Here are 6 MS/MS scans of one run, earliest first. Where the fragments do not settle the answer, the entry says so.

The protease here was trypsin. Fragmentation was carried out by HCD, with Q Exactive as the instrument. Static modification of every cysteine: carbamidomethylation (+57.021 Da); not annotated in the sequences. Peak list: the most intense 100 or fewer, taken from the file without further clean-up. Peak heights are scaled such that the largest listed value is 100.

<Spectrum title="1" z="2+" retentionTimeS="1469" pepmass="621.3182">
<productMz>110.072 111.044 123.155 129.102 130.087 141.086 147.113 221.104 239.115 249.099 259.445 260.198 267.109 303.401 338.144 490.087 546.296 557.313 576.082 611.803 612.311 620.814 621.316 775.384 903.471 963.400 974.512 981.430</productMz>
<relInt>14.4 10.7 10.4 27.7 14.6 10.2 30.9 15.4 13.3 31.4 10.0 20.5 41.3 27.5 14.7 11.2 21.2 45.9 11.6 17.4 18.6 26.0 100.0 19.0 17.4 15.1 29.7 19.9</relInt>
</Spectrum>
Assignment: EHAKGEEAEIK via the M+1 peak [90%]
Intensity explained: 68%; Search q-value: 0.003
Interpreted peaks: 110.072 = immonium H, 129.102 = y1-H2O+, 130.087 = y1-NH3+, 147.113 = y1+, 239.115 = a2+, 249.099 = b2-H2O+, 260.198 = y2+, 267.109 = b2+, 338.144 = b3+, 611.803 = p-H2O++, 620.814 = p++, 621.316 = p++ isotope, 775.384 = y7+, 903.471 = y8+, 974.512 = y9+, 981.430 = b9+

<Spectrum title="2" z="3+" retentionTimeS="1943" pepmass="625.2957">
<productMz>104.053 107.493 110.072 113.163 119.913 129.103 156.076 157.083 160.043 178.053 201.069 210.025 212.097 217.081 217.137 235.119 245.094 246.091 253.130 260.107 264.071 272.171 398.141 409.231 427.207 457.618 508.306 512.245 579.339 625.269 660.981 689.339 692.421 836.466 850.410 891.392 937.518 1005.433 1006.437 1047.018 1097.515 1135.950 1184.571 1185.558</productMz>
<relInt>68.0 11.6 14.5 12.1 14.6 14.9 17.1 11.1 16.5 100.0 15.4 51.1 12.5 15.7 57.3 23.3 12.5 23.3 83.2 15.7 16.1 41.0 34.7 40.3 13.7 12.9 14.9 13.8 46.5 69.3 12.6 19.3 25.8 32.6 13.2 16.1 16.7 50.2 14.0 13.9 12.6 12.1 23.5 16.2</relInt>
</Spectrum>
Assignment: MNSEARSCTGSLAVHPR via the M+1 peak [85%]; else MN[+0.9840]SEARSCTGSLAVHPR [5%]
Either deamidation, or the instrument picked a heavier isotope.
Intensity explained: 30%; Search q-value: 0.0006
Interpreted peaks (first sequence): 104.053 = immonium M, 110.072 = immonium H, 246.091 = b2+, 272.171 = y2+, 409.231 = y3+, 508.306 = y4+, 579.339 = y5+, 692.421 = y6+, 836.466 = y8+, 937.518 = y9+, 1184.571 = y11+

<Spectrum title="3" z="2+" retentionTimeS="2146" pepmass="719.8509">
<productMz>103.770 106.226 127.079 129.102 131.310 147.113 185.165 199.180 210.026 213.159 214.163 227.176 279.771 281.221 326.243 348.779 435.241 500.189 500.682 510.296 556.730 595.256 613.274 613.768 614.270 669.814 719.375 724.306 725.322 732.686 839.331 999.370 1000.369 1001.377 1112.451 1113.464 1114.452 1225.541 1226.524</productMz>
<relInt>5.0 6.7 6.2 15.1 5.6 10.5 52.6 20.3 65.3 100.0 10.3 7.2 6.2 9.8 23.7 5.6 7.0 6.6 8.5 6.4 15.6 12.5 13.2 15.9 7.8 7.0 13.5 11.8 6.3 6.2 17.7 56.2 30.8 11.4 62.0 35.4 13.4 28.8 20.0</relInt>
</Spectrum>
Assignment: VLILCDECCKK via the M+1 peak [99%]
Intensity explained: 71%; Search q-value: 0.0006
Interpreted peaks: 129.102 = y1-H2O+, 147.113 = y1+, 185.165 = a2+, 199.180 = internal-LI-CO, 213.159 = b2+, 214.163 = b2+ isotope, 227.176 = internal-LI, 326.243 = b3+, 435.241 = y3+, 500.189 = y7++, 556.730 = y8++, 613.274 = y9++, 669.814 = y10++, 724.306 = y5+, 839.331 = y6+, 999.370 = y7+, 1000.369 = y7+ isotope, 1001.377 = y7+ 2nd isotope, 1112.451 = y8+, 1113.464 = y8+ isotope, 1225.541 = y9+

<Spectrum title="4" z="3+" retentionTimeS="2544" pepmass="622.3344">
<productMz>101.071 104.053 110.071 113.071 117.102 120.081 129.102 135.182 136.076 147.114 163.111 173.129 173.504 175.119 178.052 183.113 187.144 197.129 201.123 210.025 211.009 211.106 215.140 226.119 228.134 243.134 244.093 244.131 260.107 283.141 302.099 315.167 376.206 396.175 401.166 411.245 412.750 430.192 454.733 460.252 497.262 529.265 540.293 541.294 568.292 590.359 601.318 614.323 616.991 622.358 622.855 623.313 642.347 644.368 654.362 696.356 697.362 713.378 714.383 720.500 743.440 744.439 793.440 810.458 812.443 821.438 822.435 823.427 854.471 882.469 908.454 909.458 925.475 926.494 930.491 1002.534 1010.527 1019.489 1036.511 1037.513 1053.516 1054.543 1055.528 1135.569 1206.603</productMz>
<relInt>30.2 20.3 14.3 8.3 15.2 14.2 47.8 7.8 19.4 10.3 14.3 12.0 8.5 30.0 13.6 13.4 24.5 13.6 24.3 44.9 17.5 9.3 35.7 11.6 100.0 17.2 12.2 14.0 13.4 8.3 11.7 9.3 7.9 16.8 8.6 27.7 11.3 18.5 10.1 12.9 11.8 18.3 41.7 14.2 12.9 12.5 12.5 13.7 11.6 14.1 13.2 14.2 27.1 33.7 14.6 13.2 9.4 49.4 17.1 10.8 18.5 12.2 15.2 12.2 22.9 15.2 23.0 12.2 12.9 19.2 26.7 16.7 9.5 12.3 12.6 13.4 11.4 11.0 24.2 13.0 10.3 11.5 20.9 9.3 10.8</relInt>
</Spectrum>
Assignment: KDADVLAVQ[+0.9840]DLREHVR [80%]; else KDADVLAVQDLREHVR via the M+1 peak [5%]
Either deamidation, or the instrument picked a heavier isotope.
Interpreted peaks (first sequence): 110.071 = immonium H, 175.119 = y1+, 226.119 = b2-H2O+, 244.131 = b2+, 302.099 = internal-DAD, 315.167 = b3+, 401.166 = internal-DADV, 411.245 = y3+, 430.192 = b4+, 529.265 = b5+, 540.293 = y4+, 541.294 = y14+++, 568.292 = y9-NH3++, 642.347 = b6+, 654.362 = b12-H2O++, 696.356 = b7-NH3+, 697.362 = b7-NH3+ isotope, 713.378 = b7+, 714.383 = b7+ isotope, 812.443 = b8+, 1036.511 = y8-NH3+, 1037.513 = y8-NH3+ isotope, 1135.569 = y9-NH3+, 1206.603 = y10-NH3+

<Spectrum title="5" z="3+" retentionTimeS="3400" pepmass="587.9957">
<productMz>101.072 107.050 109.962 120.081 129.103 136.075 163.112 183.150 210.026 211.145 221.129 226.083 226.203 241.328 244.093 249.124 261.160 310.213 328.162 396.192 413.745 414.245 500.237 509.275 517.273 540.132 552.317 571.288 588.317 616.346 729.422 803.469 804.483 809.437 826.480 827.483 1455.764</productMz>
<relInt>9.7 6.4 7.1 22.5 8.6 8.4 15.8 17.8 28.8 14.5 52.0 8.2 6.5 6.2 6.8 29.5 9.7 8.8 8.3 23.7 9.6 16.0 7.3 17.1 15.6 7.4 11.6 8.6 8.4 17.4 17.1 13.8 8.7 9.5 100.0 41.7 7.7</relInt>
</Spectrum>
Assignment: TFFLVNNVPLVNQQK via the M+1 peak [99%]
Intensity explained: 73%; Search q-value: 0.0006
Interpreted peaks: 101.072 = immonium Q, 120.081 = immonium F, 129.103 = y1-H2O+, 183.150 = internal-PL-CO, 211.145 = internal-PL, 221.129 = a2+, 249.124 = b2+, 261.160 = internal-FL, 310.213 = internal-VPL, 328.162 = internal-VNN, 396.192 = b3+, 413.745 = y7++, 414.245 = y7++ isotope, 509.275 = b4+, 517.273 = y4+, 552.317 = internal-PLVNQ, 616.346 = y5+, 729.422 = y6+, 826.480 = y7+, 827.483 = y7+ isotope

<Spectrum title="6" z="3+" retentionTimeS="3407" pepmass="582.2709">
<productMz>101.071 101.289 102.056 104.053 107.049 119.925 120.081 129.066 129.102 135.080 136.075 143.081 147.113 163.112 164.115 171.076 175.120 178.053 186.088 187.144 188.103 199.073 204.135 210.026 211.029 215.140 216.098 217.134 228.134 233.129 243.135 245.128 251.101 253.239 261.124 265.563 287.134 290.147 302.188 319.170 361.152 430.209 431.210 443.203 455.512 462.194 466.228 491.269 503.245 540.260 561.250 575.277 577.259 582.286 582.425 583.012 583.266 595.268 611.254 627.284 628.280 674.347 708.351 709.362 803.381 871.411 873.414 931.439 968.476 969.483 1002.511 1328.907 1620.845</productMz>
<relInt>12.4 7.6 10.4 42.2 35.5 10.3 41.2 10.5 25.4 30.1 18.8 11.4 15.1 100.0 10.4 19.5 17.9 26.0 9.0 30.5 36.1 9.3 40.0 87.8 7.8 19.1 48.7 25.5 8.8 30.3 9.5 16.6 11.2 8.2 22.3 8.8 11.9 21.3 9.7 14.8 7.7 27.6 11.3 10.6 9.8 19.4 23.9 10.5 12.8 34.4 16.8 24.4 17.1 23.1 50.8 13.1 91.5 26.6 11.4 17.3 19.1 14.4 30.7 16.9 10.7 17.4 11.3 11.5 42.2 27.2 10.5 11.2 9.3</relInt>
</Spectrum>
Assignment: NTPFGQMPYIEFDGK via the M+1 peak [85%]
Intensity explained: 36%; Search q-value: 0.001
Interpreted peaks: 101.071 = immonium Q, 102.056 = immonium E, 104.053 = immonium M, 120.081 = immonium F, 129.102 = y1-H2O+, 136.075 = immonium Y, 147.113 = y1+, 188.103 = a2+, 199.073 = b2-NH3+, 204.135 = y2+, 216.098 = b2+, 430.209 = internal-PFGQ, 431.210 = internal-PFGQ isotope, 466.228 = y4+, 561.250 = internal-PFGQM, 577.259 = y5-H2O+, 595.268 = y5+, 627.284 = b6-H2O+, 628.280 = b6-NH3+, 708.351 = y6+, 871.411 = y7+, 968.476 = y8+, 969.483 = y8+ isotope